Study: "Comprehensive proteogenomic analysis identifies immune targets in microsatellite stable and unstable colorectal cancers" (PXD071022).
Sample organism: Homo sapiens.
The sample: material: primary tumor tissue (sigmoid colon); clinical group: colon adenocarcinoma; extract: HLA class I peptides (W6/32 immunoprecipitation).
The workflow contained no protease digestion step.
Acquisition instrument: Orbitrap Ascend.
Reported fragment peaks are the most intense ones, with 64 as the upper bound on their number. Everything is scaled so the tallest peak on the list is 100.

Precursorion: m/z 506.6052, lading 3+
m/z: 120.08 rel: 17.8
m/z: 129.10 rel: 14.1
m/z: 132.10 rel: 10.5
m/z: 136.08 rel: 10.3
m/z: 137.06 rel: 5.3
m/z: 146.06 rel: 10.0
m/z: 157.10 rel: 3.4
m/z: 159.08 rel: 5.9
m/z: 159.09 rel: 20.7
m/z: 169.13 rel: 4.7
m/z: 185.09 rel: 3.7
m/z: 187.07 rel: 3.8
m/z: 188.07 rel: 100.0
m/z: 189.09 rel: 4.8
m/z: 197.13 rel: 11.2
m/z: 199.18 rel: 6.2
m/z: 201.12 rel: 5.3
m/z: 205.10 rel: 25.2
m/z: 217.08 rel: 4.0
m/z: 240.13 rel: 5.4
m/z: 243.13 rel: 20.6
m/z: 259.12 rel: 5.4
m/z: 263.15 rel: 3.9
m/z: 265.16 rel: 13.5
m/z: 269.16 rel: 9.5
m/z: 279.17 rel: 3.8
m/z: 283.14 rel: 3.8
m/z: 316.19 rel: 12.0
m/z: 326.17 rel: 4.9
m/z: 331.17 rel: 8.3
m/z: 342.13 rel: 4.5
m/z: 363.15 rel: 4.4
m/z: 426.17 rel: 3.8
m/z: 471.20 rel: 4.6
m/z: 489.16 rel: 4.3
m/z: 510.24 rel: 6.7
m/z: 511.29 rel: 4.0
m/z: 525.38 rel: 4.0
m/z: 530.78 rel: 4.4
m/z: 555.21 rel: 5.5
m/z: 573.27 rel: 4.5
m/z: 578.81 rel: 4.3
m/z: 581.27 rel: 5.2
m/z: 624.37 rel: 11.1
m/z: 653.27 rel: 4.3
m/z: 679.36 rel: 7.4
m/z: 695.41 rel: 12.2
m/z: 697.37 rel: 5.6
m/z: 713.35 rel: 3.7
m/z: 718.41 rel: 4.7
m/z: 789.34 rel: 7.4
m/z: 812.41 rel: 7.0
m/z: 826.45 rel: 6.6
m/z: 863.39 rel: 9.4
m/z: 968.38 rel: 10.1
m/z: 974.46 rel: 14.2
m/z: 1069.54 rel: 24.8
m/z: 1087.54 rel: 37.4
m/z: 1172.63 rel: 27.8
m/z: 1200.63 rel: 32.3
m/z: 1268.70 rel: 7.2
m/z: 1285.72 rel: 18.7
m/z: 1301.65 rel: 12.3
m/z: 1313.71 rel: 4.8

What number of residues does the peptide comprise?
Residues: 12.

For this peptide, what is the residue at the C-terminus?
Tryptophan (W).

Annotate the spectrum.
m/z 205.10: y1
m/z 573.27: b4
m/z 789.34: b6
m/z 974.46: b8
m/z 1087.54: b9
m/z 1200.63: b10
m/z 1313.71: b11
m/z 240.13: b2-H2O
m/z 1069.54: b9-H2O
m/z 1172.63: a10
m/z 1285.72: a11
m/z 159.09: immonium W

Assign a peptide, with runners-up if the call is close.
KEWESEGKIILW (confidence 99%)